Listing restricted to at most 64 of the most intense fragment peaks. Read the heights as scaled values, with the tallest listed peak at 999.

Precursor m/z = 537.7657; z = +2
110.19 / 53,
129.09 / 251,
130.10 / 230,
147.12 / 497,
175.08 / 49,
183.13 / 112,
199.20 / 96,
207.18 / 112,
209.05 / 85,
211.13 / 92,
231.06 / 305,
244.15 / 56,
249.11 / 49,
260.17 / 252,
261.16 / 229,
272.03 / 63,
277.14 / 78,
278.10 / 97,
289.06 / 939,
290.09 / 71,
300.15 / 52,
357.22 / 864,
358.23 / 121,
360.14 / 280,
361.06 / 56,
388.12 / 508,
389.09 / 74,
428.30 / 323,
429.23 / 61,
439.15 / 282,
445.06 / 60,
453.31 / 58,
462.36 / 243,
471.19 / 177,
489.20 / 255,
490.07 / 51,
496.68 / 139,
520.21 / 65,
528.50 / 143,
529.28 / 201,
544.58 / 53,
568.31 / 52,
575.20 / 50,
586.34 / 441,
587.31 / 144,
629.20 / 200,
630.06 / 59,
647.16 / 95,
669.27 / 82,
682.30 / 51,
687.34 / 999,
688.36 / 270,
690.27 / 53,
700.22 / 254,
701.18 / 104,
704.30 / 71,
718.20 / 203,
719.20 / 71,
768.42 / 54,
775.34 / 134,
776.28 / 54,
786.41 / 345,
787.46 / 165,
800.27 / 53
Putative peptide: C(+47.98)HVTGTAPIK
Certainty: probable
Alternative assignments: none
PTMs: trioxidation on C1
Calculated monoisotopic mass: 1073.5175 Da
Precursor error: -0.6 ppm
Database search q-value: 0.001
Source protein: Titin (TTN, Q8WZ42)
Position in protein: 8160-8169
Residues whose order the peaks leave open: none
Annotated peaks:
687.34 y7
289.06 b2
357.22 y3
388.12 b3
147.12 y1
586.34 y6
786.41 y8
428.30 y4
360.14 a3
688.36 y7 M+1
489.20 b4
700.22 b7-H2O
260.17 y2
129.09 y1-H2O
462.36 y9 2+
718.20 b7
529.28 y5
629.20 b6-H2O
471.19 b4-H2O
787.46 y8 M+1
587.31 y6 M+1
358.23 y3 M+1
701.18 b7-H2O M+1
647.16 b6
389.09 b3 M+1
719.20 b7 M+1
272.03 b2-NH3
429.23 y4 M+1
630.06 b6-H2O M+1
768.42 y8-H2O
110.19 immonium H
690.27 a7
568.31 y6-H2O
490.07 b4 M+1

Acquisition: The sample is from Homo sapiens. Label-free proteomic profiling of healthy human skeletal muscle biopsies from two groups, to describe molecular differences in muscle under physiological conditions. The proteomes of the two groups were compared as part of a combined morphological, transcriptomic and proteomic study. Sample conditions: material: skeletal muscle biopsy; clinical group: healthy (no neuromuscular disorder); extract: whole tissue protein lysate, tryptic digest. Proteins were cut into peptides with trypsin. Measured on Orbitrap Fusion Lumos (HCD). MS2 resolution: low (0.5 m/z tolerance).